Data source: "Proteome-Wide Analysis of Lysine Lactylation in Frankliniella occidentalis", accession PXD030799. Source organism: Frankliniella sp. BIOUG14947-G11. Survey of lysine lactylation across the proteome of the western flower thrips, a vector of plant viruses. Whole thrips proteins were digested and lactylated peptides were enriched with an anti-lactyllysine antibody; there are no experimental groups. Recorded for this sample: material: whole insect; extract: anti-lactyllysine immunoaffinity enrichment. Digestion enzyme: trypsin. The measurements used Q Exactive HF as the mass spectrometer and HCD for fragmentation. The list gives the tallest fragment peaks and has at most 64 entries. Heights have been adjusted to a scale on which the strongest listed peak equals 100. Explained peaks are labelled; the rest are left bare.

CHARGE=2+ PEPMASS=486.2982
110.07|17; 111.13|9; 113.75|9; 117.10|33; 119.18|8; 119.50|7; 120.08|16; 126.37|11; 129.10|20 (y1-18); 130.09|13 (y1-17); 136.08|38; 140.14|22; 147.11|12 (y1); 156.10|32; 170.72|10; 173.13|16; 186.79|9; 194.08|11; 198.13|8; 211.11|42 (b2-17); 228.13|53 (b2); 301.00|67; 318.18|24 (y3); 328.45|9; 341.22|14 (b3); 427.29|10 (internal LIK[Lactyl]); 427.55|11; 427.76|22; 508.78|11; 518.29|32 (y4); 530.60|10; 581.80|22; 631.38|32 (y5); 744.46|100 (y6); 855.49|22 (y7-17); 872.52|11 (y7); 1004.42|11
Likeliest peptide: VQLIK[Lactyl]NGK
P(correct): 0.90
Alternative assignments: none found
Calculated mass: 970.5811 Da
Bond coverage: 6 of 7
Observed mass: 970.582 Da
Order taken from the database: N6-G7